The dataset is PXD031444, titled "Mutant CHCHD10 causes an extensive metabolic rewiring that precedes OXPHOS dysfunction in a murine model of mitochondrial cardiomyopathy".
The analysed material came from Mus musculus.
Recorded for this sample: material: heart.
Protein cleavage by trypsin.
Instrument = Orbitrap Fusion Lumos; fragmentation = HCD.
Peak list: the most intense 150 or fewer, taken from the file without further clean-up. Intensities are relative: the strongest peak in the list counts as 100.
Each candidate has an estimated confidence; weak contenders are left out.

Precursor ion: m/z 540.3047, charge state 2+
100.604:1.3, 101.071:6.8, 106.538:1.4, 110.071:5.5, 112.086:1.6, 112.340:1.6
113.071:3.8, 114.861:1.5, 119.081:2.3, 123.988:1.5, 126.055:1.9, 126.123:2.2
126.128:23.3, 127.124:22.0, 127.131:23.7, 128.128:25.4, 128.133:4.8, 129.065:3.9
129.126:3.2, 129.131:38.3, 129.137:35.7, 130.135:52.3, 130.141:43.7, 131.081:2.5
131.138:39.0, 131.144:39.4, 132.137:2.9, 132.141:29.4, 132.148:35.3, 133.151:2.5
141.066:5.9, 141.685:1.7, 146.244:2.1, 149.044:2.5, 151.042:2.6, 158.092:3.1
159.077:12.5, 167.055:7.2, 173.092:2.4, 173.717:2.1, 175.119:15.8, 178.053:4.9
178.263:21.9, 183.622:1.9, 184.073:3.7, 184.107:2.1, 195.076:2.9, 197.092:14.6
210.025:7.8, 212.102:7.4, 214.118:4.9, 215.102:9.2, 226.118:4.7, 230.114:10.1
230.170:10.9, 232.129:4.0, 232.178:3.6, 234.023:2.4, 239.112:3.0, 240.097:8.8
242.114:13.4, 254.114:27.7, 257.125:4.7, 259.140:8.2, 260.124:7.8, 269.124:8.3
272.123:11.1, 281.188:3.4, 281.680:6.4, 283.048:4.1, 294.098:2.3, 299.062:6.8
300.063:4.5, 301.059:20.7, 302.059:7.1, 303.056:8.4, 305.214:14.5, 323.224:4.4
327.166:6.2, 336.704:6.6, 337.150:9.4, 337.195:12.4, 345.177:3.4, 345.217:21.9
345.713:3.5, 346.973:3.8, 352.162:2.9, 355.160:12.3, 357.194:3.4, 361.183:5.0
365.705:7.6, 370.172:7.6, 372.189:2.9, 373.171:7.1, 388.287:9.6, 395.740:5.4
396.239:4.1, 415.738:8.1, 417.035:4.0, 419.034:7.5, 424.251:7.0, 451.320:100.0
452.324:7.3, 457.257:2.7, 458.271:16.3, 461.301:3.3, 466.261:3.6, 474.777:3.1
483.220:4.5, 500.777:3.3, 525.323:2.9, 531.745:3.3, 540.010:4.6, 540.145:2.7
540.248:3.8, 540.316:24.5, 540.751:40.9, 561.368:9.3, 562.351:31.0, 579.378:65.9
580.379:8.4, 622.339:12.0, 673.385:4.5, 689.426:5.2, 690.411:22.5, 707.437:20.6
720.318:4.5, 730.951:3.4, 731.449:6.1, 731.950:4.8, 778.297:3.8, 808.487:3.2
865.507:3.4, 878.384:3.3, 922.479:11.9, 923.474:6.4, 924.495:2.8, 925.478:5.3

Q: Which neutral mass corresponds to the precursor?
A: The neutral mass is 1078.595 Da, from (m/z − 1.00728) × 2.

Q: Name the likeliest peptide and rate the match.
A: [+42.0106]-ATGTQQK[+304.2071]
Assignment confidence: firm

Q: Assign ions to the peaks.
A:
imm. Q 101.071
reporter ion 126.123
reporter ion 126.128
reporter ion 127.124
reporter ion 127.131
reporter ion 128.128
reporter ion 128.133
reporter ion 129.126
reporter ion 129.131
reporter ion 129.137
reporter ion 130.135
reporter ion 130.141
reporter ion 131.138
reporter ion 131.144
reporter ion 132.137
reporter ion 132.141
reporter ion 132.148
reporter ion 133.151
b2-H2O 197.092
b2 215.102
internal TGT-H2O 242.114
b3-H2O 254.114
internal TGT 260.124
b3 272.123
intact tag 305.214
a4 345.177
b4-H2O 355.160
b4 373.171
y4-H2O++ 395.740
y4-H2O++ isotope 396.239
y5-H2O++ 424.251
y1 451.320
y1 isotope 452.324
y6-H2O++ 474.777
b5-H2O 483.220
y2-H2O 561.368
y2-NH3 562.351
y2 579.378
y2 isotope 580.379
y3-H2O 689.426
y3-NH3 690.411
y3 707.437
y4 808.487
y5 865.507

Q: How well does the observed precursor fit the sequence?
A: Error +0.5 ppm vs. calculated m/z 540.3044.